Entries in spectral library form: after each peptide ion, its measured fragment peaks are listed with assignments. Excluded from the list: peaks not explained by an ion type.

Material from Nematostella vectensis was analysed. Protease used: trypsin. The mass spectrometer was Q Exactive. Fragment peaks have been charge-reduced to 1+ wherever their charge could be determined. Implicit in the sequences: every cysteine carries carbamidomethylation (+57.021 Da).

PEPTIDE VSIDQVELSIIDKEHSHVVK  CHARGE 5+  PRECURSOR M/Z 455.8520
173.129|43 (y3^2);
183.113|9 (internal-SI-H2O);
187.108|10 (b2);
201.123|27 (internal-SI);
229.119|9 (internal-ID);
244.093|13 (internal-DQ);
246.181|12 (y2);
282.182|8 (b3-H2O);
343.162|7 (internal-DQV);
415.217|12 (b4);
525.263|14 (b5-H2O);
543.277|15 (b5);
569.343|7 (y5);
706.401|10 (y6);
835.443|9 (y7);
963.531|15 (y8);
1078.564|38 (y9);
1191.648|82 (y10);
1304.730|31 (y11);
1391.759|100 (y12);
1504.850|25 (y13);
1615.881|47 (y14-H2O)
Assignment confidence: high